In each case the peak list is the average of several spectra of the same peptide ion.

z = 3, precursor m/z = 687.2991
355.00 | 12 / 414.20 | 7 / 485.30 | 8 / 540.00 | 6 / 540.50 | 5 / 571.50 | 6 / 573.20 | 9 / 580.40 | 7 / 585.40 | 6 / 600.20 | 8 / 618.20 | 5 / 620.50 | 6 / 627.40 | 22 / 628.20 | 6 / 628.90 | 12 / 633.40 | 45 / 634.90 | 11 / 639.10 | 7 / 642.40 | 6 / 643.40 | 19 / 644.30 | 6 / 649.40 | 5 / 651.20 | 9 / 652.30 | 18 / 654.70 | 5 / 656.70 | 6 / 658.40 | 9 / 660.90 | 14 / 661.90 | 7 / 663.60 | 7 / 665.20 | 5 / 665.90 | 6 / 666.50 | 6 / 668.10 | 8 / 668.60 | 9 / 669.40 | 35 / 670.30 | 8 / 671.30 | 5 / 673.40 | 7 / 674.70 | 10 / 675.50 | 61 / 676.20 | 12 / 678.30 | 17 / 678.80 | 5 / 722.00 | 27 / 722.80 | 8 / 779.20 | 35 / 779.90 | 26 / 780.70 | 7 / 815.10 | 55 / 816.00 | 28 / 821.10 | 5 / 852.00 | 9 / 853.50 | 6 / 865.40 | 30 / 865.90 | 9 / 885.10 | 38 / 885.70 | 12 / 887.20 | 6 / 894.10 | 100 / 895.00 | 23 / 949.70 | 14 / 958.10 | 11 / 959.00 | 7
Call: SGEGTADWC[Carbamidomethyl]WNHFLSHR
P(correct): 90%
PTMs: carbamidomethylation on C9
Formula: C90H122N28O27S
Calculated monoisotopic mass: 2058.8755 Da
From protein: Probable pre-mRNA-splicing factor ATP-dependent RNA helicase prp43 (prp43, O42945)
Protein positions: 573-589
What each peak is:
628.90 y9++
722.00 y10++
779.20 y11++
815.10 y12++
865.40 y13++
894.10 y14++
658.40 y16+++
618.20 b7
600.20 b7-H2O

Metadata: This one is from Schizosaccharomyces pombe. Fragmented by CID. Fragment tolerance: 0.5 m/z.